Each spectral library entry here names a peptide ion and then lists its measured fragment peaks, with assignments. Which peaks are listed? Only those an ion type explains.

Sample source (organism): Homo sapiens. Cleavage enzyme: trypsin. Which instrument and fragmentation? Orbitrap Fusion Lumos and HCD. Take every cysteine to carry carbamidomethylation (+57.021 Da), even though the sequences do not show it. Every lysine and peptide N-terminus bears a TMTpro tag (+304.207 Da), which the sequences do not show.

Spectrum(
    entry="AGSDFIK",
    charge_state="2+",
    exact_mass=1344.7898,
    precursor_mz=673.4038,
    mzs=np.array([305.214, 348.256, 376.252, 433.272, 451.320, 564.404, 635.332, 664.400, 711.472, 782.401, 826.500, 867.491, 895.485, 913.528, 970.553]),
    intensities=np.array([54, 11, 24, 16, 100, 36, 77, 12, 43, 47, 9, 10, 58, 19, 18]),
    assignment=["tag ion", "a1", "b1", "b2", "y1", "y2", "b4", "parent-H2O^2+", "y3", "b5", "y4", "a6", "b6", "y5", "y6"]
)
Conf.: 99%

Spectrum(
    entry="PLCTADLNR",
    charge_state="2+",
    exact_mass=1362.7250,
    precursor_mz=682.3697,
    mzs=np.array([158.092, 175.119, 272.135, 288.118, 289.161, 305.214, 385.219, 402.246, 448.149, 487.357, 515.351, 517.274, 647.385, 673.366, 673.857, 675.383, 689.358, 776.430, 847.469, 849.386, 962.492, 1075.573]),
    intensities=np.array([6, 27, 11, 7, 4, 20, 5, 100, 6, 5, 15, 4, 4, 5, 12, 11, 9, 7, 8, 12, 54, 10]),
    assignment=["y1-NH3", "y1", "y2-NH3", "internal TAD", "y2", "tag ion", "y3-NH3", "y3", "internal CTAD", "a2", "b2", "y4", "a3", "parent-H2O^2+", "parent-NH3^2+", "b3", "y6", "b4", "b5", "y7", "b6", "b7"]
)
Conf.: 99%

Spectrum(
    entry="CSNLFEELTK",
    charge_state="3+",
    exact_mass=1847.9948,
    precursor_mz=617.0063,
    mzs=np.array([120.081, 184.071, 187.144, 197.128, 202.082, 215.139, 231.097, 233.165, 241.082, 243.134, 249.123, 259.092, 261.160, 276.688, 277.118, 305.214, 388.151, 390.206, 406.161, 451.320, 465.245, 534.266, 534.357, 552.277, 552.368, 638.325, 647.442, 648.309, 665.452, 666.320, 751.409, 761.394, 776.484, 779.404, 794.494, 898.477, 905.527, 909.445, 923.537, 926.473, 1027.518, 1052.595, 1055.515, 1070.605, 1156.563, 1167.532, 1184.557]),
    intensities=np.array([59, 3, 1, 2, 2, 7, 3, 2, 5, 2, 7, 15, 2, 2, 19, 8, 1, 30, 6, 57, 17, 2, 4, 6, 93, 4, 6, 3, 24, 75, 15, 2, 4, 100, 13, 5, 5, 2, 11, 25, 2, 2, 16, 3, 4, 1, 19]),
    assignment=["F immonium", "internal SN-H2O", "internal LT-CO", "internal LT-H2O", "internal SN", "internal LT", "internal EE-CO", "internal LF-CO", "internal EE-H2O", "internal EL", "internal FE-CO", "internal EE", "internal LF", "y2^2+", "internal FE", "tag ion", "internal FEE-H2O", "internal LFE", "internal FEE", "y1", "b1", "b2-H2O", "y2-H2O", "b2", "y2", "a3", "y3-H2O", "b3-H2O", "y3", "b3", "a4", "b4-H2O", "y4-H2O", "b4", "y4", "a5", "y5-H2O", "b5-NH3", "y5", "b5", "a6", "y6-H2O", "b6", "y6", "a7", "b7-NH3", "b7"]
)
Conf.: 99%